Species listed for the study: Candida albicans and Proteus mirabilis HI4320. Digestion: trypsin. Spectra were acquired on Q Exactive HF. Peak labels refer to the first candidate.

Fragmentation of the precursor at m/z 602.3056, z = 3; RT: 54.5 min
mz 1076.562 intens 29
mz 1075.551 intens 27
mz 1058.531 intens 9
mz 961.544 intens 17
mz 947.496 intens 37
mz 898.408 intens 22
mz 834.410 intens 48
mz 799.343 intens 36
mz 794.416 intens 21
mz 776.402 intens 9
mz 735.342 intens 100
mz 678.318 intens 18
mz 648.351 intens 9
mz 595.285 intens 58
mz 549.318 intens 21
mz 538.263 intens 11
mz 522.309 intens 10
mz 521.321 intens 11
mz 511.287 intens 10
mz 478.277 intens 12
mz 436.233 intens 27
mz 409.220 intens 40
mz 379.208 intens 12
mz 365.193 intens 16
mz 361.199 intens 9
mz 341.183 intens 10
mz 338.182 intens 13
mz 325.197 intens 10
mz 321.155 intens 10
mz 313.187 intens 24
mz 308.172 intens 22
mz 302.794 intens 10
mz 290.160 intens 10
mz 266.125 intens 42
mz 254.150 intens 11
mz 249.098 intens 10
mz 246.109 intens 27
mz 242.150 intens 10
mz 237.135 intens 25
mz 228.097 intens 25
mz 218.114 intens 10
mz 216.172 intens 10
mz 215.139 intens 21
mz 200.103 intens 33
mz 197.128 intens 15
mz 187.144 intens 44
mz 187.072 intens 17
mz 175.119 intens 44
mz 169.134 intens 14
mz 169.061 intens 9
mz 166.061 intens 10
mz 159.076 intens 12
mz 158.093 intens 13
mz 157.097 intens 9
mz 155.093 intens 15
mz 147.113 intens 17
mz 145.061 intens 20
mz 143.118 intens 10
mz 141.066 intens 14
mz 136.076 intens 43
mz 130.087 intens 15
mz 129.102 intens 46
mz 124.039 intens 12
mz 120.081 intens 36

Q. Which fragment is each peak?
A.
175.119,y1
338.182,y2
409.220,y3
538.263,y4
595.285,y5
799.343,y7
898.408,y8
145.061,b2
246.109,b3
794.416,b8
158.093,y1-NH3
321.155,y2-NH3
678.318,y6-CH4SO
735.342,y7-CH4SO
834.410,y8-CH4SO
947.496,y9-CH4SO
1075.551,y10-CH4SO
228.097,b3-H2O
341.183,b4-H2O
511.287,b6-H2O
648.351,b7-H2O
776.402,b8-H2O
218.114,a3
308.172,int AVH
365.193,int VHQ
379.208,int HQI
436.233,int AVHQ
478.277,int VHQI
136.076,immonium Y
1076.562,y10-CH4SO iso1

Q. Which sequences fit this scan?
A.
#1 SGTLAVHQIVGM(ox)GEAYR, 0.99

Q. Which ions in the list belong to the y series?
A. y1, y2, y3, y4, y5, y7 and y8.

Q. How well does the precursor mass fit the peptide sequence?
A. By calculation the m/z is 602.3052, which means an error of +0.7 ppm.